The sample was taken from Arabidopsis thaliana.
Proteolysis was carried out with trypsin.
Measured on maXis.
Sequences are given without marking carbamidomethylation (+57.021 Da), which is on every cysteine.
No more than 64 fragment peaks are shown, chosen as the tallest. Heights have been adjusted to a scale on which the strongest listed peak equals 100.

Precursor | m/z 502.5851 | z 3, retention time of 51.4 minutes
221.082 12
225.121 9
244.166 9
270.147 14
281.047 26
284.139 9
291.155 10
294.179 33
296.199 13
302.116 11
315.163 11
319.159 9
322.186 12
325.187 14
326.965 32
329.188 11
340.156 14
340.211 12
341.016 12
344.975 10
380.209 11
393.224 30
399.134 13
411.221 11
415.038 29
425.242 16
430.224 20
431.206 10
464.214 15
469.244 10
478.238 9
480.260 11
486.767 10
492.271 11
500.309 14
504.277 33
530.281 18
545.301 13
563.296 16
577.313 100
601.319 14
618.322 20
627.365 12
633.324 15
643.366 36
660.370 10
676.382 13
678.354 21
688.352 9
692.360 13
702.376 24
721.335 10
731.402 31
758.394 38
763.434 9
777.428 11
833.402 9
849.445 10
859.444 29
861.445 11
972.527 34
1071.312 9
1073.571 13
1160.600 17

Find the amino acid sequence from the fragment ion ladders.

The precursor appears at m/z 502.5851 with charge 3+; its neutral mass is 1504.733 Da.

y series from the C-terminal end, starting value H2O + H+ (19.018):
y2 322.186: +303.168 = a gap that may be F + R (this step gives no order)
y3 393.224: +71.038 = A
y4 530.281: +137.057 = H
y5 643.366: +113.085 = L/I
y6 758.394: +115.028 = D
y7 859.444: +101.050 = T
y8 972.527: +113.083 = L/I
y9 1073.571: +101.044 = T
y10 1160.600: +87.029 = S
How far from the last y ion to MH+? 345.14 = a gap that this step does not resolve

These singly charged ions give only part of the sequence: <345.14>STLTDLHA<303.168>. Leu and Ile weigh the same, so both are written L.

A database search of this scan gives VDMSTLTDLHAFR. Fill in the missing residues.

345.14: VDM, 345.136 by calculation
303.168: FR, 303.170 by calculation
Its calculated mass is 1504.734 Da, and the precursor gives 1504.733.

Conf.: firm, 99%
Annotated peaks:
322.186	y2
393.224	y3
430.224	y7²⁺
486.767	y8²⁺
530.281	y4
643.366	y5
758.394	y6
859.444	y7
972.527	y8
1073.571	y9
1160.600	y10